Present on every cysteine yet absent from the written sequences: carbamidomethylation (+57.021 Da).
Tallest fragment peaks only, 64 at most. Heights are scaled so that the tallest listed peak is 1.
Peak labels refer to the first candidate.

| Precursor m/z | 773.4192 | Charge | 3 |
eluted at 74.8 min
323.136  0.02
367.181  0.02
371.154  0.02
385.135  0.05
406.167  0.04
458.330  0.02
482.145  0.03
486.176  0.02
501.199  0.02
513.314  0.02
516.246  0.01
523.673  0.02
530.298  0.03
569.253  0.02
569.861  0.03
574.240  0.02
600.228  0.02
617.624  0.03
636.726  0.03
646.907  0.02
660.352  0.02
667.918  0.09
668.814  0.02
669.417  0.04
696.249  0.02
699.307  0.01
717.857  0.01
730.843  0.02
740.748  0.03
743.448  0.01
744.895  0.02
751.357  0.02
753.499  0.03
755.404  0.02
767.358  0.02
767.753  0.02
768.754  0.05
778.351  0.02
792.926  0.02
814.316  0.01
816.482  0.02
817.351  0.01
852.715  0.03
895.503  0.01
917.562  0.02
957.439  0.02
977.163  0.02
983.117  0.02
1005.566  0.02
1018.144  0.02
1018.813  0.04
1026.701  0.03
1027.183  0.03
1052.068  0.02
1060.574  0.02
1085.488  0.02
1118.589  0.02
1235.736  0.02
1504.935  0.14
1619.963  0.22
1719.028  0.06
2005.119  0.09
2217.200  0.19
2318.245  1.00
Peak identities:
  669.42 y6+
  513.31 y9++ +LSR
  569.86 y10++ +I
  667.92 y12++ +PV
  1504.94 y14+ +GI
  1619.96 y15+ +D
  1719.03 y16+ +V
  2005.12 y19+ +GDN
  1060.57 y20++ +N[Deamidated]
  2217.20 y21+ +P
  371.15 b4+
  486.18 b5+ +D
  600.23 b6+ +N
  699.31 b7+ +V
  814.32 b8+ +D
  895.50 y8-NH3+
  1052.07 y20-NH3++
  767.75 prec-NH3+++
  2318.25 prec+
  385.14 PN[Deamidated]GD internal
ID: TPN[Deamidated]GDNVDGIPVILSRPINLGR
Probability correct: 98%
PTMs: deamidation on N3; Precursor mass error: -1.4 ppm; Bonds covered: 12 of 21; Taxon: Flavobacterium johnsoniae; Neutral mass: 2317.236 Da; Residues the ladder does not order: G9-I10, P11-V12, L14-R16, P17-R22

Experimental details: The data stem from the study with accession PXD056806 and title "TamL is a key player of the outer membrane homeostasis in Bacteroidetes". Sample organism: Flavobacterium johnsoniae. Experimental condition: medium: CYE medium. Protease: trypsin. Acquisition was done on timsTOF Pro.